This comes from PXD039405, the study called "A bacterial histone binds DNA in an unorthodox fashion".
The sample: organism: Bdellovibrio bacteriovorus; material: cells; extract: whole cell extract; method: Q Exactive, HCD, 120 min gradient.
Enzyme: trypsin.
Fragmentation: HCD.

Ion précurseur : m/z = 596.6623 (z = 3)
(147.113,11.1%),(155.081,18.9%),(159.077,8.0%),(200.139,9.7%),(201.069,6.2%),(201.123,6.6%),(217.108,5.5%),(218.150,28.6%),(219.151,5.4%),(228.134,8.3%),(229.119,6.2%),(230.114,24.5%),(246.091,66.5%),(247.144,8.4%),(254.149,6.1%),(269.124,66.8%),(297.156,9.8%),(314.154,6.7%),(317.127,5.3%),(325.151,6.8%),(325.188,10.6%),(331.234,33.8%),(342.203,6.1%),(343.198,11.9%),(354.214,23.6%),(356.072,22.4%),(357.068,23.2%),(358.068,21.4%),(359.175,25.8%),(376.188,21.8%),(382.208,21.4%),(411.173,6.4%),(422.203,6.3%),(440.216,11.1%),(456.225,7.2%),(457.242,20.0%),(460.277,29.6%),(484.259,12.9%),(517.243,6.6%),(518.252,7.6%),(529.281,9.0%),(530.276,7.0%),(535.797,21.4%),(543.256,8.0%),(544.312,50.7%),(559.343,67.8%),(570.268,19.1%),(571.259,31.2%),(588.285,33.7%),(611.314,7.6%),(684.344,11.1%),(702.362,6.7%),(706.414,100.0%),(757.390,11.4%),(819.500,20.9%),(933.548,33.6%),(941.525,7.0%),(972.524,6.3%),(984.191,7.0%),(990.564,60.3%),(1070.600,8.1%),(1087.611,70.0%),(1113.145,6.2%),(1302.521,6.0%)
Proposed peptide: MNLSAALPGNLFVELAK
Certainty: 0.99
Calculated monoisotopic mass: 1786.9651 Da; Mass error: -0.0 ppm; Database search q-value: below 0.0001; Neutral mass: 1786.965 Da
Peak assignments:
(147.113,11.1%) [y_1],(155.081,18.9%) [int(PG)],(159.077,8.0%) [int(SA)],(200.139,9.7%) [y_2-H2O],(201.069,6.2%) [none],(201.123,6.6%) [y_2-NH3],(217.108,5.5%) [none],(218.150,28.6%) [y_2],(219.151,5.4%) [int(FV-CO)],(228.134,8.3%) [int(NL)],(229.119,6.2%) [int(VE)],(230.114,24.5%) [int(SAA)],(246.091,66.5%) [b_2],(247.144,8.4%) [int(FV)],(254.149,6.1%) [none],(269.124,66.8%) [int(PGN)],(297.156,9.8%) [none],(314.154,6.7%) [none],(317.127,5.3%) [none],(325.151,6.8%) [none],(325.188,10.6%) [none],(331.234,33.8%) [y_3],(342.203,6.1%) [int(VEL)],(343.198,11.9%) [int(LSAA)],(354.214,23.6%) [none],(356.072,22.4%) [none],(357.068,23.2%) [none],(358.068,21.4%) [none],(359.175,25.8%) [b_3],(376.188,21.8%) [int(FVE)],(382.208,21.4%) [int(LPGN)],(411.173,6.4%) [none],(422.203,6.3%) [none],(440.216,11.1%) [none],(456.225,7.2%) [none],(457.242,20.0%) [none],(460.277,29.6%) [y_4],(484.259,12.9%) [none],(517.243,6.6%) [b_5],(518.252,7.6%) [none],(529.281,9.0%) [int(PGNLF)],(530.276,7.0%) [none],(535.797,21.4%) [y_10-NH3 2+],(543.256,8.0%) [none],(544.312,50.7%) [y_10 2+],(559.343,67.8%) [y_5],(570.268,19.1%) [b_6-H2O],(571.259,31.2%) [b_6-NH3],(588.285,33.7%) [b_6],(611.314,7.6%) [none],(684.344,11.1%) [b_7-NH3],(702.362,6.7%) [none],(706.414,100.0%) [y_6],(757.390,11.4%) [none],(819.500,20.9%) [y_7],(933.548,33.6%) [y_8],(941.525,7.0%) [none],(972.524,6.3%) [none],(984.191,7.0%) [none],(990.564,60.3%) [y_9],(1070.600,8.1%) [none],(1087.611,70.0%) [y_10],(1113.145,6.2%) [none],(1302.521,6.0%) [none]